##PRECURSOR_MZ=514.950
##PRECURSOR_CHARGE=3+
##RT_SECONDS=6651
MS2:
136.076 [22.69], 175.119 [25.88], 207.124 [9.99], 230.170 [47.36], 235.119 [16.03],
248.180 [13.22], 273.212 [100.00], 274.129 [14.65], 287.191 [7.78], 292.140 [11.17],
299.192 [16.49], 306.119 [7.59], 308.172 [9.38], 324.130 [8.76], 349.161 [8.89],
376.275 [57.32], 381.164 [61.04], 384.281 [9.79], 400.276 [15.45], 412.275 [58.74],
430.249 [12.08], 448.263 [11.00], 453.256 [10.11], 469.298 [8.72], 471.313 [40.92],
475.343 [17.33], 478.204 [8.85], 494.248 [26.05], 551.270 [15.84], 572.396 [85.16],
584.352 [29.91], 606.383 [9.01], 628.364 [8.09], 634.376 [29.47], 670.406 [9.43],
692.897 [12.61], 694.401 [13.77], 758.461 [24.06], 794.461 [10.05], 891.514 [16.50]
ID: (+229.16)-C(+47.98)LGPHGEPVK(+229.16)
How sure: probable
PTMs: a TMT 6/10/11-plex tag on the N-terminus, trioxidation on C1 and a TMT 6/10/11-plex tag on K10
Elemental formula: C61[13C]8H113N15[15N]2O20S
Cleavages seen: 8 of 9
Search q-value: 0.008
Species: Homo sapiens
Measured neutral mass: 1541.828 Da
Order not fixed by the main ion series: G6-E7
Assignments: y3+ 572.396, b1+ 381.164, y1+ 376.275, tag ion 230.170, b2+ 494.248, y5+ 758.461, y2+ 475.343, b3+ 551.270, GPH internal 292.140, y6++ 448.263, GPHG internal 349.161, HGE internal 324.130, HGE-H2O internal 306.119

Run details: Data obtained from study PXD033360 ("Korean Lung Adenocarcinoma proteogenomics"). The analysed material came from Homo sapiens. Conditions of this sample: material: lung tissue; clinical group: never-smoker lung adenocarcinoma without EGFR or ALK alteration; extract: tryptic peptides, high-pH reversed-phase fraction, global proteome; fraction: 8. Digest: trypsin. Measured on Q Exactive (HCD).